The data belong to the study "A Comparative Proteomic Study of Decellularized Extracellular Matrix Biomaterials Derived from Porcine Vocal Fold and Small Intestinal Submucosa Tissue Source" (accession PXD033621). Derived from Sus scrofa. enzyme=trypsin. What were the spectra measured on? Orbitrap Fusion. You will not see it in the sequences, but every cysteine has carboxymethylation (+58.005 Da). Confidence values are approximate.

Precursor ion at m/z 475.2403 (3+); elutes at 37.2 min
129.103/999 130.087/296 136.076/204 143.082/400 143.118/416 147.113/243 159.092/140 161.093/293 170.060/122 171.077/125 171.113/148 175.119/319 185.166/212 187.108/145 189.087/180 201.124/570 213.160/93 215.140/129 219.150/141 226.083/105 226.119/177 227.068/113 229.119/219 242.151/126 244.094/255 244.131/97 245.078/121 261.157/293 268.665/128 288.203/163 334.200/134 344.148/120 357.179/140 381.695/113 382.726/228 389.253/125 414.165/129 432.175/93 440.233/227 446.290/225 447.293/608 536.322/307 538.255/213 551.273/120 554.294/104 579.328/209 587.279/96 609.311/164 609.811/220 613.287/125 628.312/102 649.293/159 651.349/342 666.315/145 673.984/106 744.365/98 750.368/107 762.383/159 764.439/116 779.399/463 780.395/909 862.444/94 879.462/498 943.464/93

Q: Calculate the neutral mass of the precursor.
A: Mass (neutral) 1422.699 Da, computed as (m/z − 1.00728) × 3.

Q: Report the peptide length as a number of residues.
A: The peptide is 12 residues long.

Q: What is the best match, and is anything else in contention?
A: STQDIVEDFKNK 99%

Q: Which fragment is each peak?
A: 129.10 [y_1-H2O] | 130.09 [y_1-NH3] | 147.11 [y_1] | 161.09 [a_2] | 171.08 [b_2-H2O] | 189.09 [b_2] | 244.13 [y_2-NH3] | 261.16 [y_2] | 268.67 [y_4++] | 344.15 [int VED] | 357.18 [int QDI] | 381.70 [y_6-H2O++] | 389.25 [y_3] | 414.17 [b_4-H2O] | 432.18 [b_4] | 440.23 [y_7++] | 536.32 [y_4] | 554.29 [y_9++] | 609.31 [y_10-H2O++] | 609.81 [y_10-NH3++] | 651.35 [y_5] | 762.38 [y_6-H2O] | 780.40 [y_6] | 862.44 [y_7-NH3] | 879.46 [y_7]

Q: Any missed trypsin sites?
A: missed=1; after K10.

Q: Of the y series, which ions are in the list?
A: y1, y2, y3, y4, y5, y6, y7 and y9.